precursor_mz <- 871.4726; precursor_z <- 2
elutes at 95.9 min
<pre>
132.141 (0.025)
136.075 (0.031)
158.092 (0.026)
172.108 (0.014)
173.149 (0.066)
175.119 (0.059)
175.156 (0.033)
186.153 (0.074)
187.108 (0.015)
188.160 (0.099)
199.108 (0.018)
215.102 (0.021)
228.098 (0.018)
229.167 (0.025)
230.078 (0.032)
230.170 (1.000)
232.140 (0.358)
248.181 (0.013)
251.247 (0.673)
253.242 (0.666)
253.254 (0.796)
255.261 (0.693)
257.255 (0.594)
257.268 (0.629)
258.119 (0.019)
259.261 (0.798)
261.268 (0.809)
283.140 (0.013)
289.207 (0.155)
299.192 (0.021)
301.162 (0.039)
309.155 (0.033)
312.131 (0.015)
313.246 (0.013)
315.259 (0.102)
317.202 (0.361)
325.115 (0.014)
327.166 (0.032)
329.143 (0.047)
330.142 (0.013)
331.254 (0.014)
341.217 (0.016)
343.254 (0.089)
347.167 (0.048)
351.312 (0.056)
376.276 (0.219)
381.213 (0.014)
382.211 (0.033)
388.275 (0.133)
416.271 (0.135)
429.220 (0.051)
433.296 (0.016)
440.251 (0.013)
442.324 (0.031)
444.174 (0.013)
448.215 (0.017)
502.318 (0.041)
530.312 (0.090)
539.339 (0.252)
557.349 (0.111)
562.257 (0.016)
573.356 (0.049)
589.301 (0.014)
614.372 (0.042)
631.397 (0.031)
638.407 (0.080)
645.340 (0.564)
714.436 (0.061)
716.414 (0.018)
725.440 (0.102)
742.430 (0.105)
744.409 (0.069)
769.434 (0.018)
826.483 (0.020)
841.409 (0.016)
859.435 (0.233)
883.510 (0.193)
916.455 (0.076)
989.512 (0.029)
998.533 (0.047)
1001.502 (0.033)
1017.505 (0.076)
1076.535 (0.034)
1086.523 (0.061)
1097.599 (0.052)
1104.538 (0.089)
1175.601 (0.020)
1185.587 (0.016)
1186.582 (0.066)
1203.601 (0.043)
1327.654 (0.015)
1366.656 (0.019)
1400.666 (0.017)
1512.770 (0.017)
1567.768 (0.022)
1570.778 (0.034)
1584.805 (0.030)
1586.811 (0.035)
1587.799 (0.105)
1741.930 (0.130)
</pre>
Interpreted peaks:
mz,ion
376.276,y(1)
539.339,y(2)
638.407,y(3)
725.440,y(4)
826.483,y(5)
883.510,y(6)
998.533,y(7)
1097.599,y(8)
317.202,b(1)
416.271,b(2)
530.312,b(3)
645.340,b(4)
744.409,b(5)
859.435,b(6)
916.455,b(7)
1017.505,b(8)
1104.538,b(9)
1203.601,b(10)
1086.523,b(9)-H2O
1185.587,b(10)-H2O
1186.582,b(10)-NH3
289.207,a(1)
388.275,a(2)
502.318,a(3)
716.414,a(5)
989.512,a(8)
1076.535,a(9)
1741.930,precursor
329.143,internal-VND
444.174,internal-NDVD
136.075,immonium Y
230.170,whole tag
Best candidate: (tmt)-SVNDVDGTSVYK(tmt)
Assignment confidence: 99%
PTMs: a TMT 6/10/11-plex tag on the N-terminus and a TMT 6/10/11-plex tag on K12
Chemical formula: C70[13C]8H126N16[15N]2O26
Precursor error: +0.4 ppm
Bonds covered: 11 of 11
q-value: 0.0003
From protein: Prenylcysteine oxidase / farnesylcysteine lyase (MGAL_10B029304, A0A8B6ET55)
Residues: 376-387
Organism: Mytilus galloprovincialis
Precursor neutral mass: 1740.931 Da

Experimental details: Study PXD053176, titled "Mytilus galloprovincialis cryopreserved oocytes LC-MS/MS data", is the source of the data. Origin (species): Mytilus galloprovincialis. Sample details: material: oocytes; multiplexed conditions: seawater control, DMSO 1.5 M, ethylene glycol 1.5 M, each cryoprotectant with flash freezing or monitored slow freezing; fraction: 3. Protein cleavage by trypsin. The mass spectrometer was LTQ Orbitrap Elite.